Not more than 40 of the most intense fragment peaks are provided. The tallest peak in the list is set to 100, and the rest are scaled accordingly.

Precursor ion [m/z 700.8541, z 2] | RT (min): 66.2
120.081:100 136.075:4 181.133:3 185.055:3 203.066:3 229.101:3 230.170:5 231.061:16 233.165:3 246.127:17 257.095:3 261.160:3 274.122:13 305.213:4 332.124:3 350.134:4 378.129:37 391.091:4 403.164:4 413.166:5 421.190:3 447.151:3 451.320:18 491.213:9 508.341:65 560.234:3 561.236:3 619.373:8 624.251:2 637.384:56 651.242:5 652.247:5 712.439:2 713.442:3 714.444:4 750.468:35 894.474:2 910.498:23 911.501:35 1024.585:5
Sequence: DDFLC(cam)LEGK(tmtpro) - 99%
Modifications: carbamidomethylation on C5 and a TMTpro tag on K9
Theoretical neutral mass: 1399.6978 Da
Precursor error: -3.0 ppm
Intensity explained: 81%
Bond coverage: 7 of 8
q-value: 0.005
Protein: Plasma membrane calcium-transporting ATPase 4 (Atp2b4, Q6Q477)
Protein's organism: Mus musculus
Order not fixed by the main ion series: none
Fragment matches: 120.081 F immonium; 203.066 a2+; 231.061 b2+; 233.165 int. FL-CO; 246.127 int. LC(cam)-CO; 261.160 int. FL; 274.122 int. LC(cam); 305.213 tag ion; 350.134 a3+; 378.129 b3+; 403.164 int. C(cam)LE; 421.190 int. FLC(cam); 451.320 y1+; 491.213 b4+; 508.341 y2+; 619.373 y3-H2O+; 637.384 y3+; 651.242 b5+; 750.468 y4+; 910.498 y5+

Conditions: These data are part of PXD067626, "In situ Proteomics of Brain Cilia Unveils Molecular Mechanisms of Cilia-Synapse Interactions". The biological material was derived from Mus musculus. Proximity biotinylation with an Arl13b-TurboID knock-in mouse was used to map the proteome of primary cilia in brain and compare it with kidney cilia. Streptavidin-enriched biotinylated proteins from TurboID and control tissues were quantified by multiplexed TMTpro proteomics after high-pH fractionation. Conditions of this sample: extract: streptavidin-enriched biotinylated proteins; fraction: fraction 2. Digestion of the proteins employed trypsin. Tandem mass spectra were obtained by HCD.